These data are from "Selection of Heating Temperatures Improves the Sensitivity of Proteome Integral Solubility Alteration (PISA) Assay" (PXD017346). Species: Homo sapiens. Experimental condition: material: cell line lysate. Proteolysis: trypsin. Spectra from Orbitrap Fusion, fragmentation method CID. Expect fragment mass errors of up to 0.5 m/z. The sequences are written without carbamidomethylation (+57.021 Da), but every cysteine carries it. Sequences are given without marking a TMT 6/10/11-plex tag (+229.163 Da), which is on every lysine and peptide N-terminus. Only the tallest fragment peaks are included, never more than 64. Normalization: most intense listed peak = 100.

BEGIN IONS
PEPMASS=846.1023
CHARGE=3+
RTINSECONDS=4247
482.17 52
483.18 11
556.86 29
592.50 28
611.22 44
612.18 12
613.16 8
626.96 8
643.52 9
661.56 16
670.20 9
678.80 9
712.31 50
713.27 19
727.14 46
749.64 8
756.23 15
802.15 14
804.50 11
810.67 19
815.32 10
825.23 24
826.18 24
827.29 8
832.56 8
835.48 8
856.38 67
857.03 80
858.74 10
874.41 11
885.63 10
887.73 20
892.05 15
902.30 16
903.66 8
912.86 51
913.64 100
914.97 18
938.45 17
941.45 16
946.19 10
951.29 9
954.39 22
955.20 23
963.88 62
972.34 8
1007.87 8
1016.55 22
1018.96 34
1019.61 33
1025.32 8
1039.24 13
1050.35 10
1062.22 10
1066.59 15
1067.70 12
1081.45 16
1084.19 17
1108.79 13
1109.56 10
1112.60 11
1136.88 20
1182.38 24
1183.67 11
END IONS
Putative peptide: DPSQVENLASSLQLITECFR (high, 99%)
Modifications: only the fixed ones; Chemical formula: C106[13C]4H179N28[15N]O37S; Theoretical neutral mass: 2535.2842 Da; Error: +0.3 ppm; Bond coverage: 8 of 19; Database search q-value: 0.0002; Organism: Homo sapiens; Order not shown by the fragments: D1-L8, S10-L12, C18-R20
Annotated peaks: y3 = 482.17; y3 M+1 = 483.18; y4 = 611.22; y4 M+1 = 612.18; b10-18^2 = 626.96; y5 = 712.31; y5 M+1 = 713.27; b12-18^2 = 727.14; y6 = 825.23; b14^2 = 856.38; b15^2 = 912.86; y7 = 938.45; b16^2 = 963.88; b17-18^2 = 1018.96; y8 = 1066.59; y8 M+1 = 1067.70; b8 = 1112.60; b9 = 1183.67